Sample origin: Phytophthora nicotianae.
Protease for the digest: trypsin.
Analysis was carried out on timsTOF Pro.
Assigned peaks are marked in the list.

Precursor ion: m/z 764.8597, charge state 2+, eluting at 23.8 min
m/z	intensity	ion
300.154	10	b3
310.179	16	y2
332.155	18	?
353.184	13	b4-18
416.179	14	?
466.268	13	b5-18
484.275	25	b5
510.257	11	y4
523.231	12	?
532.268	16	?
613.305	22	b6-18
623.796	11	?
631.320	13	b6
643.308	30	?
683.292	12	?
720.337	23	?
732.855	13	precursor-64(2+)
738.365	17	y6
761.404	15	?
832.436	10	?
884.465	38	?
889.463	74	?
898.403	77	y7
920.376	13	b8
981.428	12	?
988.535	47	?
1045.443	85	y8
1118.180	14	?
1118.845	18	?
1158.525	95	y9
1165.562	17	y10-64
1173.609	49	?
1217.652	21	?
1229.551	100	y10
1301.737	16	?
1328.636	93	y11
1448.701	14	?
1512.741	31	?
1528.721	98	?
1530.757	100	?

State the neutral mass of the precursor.
The m/z less the proton mass (1.00728), all multiplied by 2, is 1527.705 Da.

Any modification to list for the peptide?
Yes. What should be reported: oxidation on M6, carbamidomethylation on C7 and deamidation on Q10.

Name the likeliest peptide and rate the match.
EAVALM[Oxidation]C[Carbamidomethyl]EVQ[Deamidated]AYK [95%]

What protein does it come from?
ATP synthase subunit b (AM587_10010701, A0A0W8AZE8), residues 159 to 171; number of other genes with the same peptide: 2.